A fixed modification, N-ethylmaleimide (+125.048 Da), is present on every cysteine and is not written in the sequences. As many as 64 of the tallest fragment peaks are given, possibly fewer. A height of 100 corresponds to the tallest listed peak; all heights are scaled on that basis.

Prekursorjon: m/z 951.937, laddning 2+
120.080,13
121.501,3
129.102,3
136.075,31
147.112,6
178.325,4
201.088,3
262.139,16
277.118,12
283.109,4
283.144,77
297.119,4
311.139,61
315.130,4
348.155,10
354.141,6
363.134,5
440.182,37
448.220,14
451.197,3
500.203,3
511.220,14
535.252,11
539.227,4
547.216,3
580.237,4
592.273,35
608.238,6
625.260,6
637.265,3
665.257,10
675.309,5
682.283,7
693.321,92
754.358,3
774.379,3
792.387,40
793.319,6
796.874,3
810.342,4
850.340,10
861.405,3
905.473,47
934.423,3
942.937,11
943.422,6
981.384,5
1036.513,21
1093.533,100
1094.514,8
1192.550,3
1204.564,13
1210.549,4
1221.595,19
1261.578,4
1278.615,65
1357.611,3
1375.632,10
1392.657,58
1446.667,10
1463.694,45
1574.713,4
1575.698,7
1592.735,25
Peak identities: 120.080 is imm. F; 129.102 is y_1-H2O; 136.075 is imm. Y; 147.112 is y_1; 201.088 is EA internal; 262.139 is y_2; 277.118 is FE internal; 283.144 is a_2; 297.119 is EAN-H2O internal; 311.139 is b_2; 315.130 is EAN internal; 348.155 is FEA internal; 440.182 is b_3; 448.220 is y_3; 511.220 is b_4; 535.252 is y_4; 592.273 is y_5; 608.238 is b_5-NH3; 625.260 is b_5; 665.257 is b_6-NH3; 675.309 is y_6-H2O; 682.283 is b_6; 693.321 is y_6; 774.379 is y_7-H2O; 792.387 is y_7; 793.319 is b_7-NH3; 796.874 is y_15^2; 810.342 is b_7; 850.340 is b_8-NH3; 861.405 is y_16-H2O^2; 905.473 is y_8; 942.937 is prec-H2O^2; 943.422 is prec-NH3^2; 981.384 is b_9-NH3; 1036.513 is y_9; 1093.533 is y_10; 1192.550 is b_11-H2O; 1204.564 is y_11-NH3; 1210.549 is b_11; 1221.595 is y_11; 1261.578 is y_12-NH3; 1278.615 is y_12; 1375.632 is y_13-NH3; 1392.657 is y_13; 1446.667 is y_14-NH3; 1463.694 is y_14; 1575.698 is y_15-NH3; 1592.735 is y_15
Putative peptide: YFEANGQGMLVTGSWDK
Probability: 0.99
PTMs: none; Elemental formula: C85H123N21O27S; Cleavages seen: 15 of 16; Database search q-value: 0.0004; Measured neutral mass: 1901.859 Da

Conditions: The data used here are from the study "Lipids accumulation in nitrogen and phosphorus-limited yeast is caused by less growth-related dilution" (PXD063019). Organisms in this study: Yarrowia lipolytica and Rhodotorula toruloides. Sample conditions: strain: IFO0880; material: cells; method: label-free data-dependent acquisition, Orbitrap Fusion Lumos. The proteins were cleaved with trypsin. These are HCD spectra.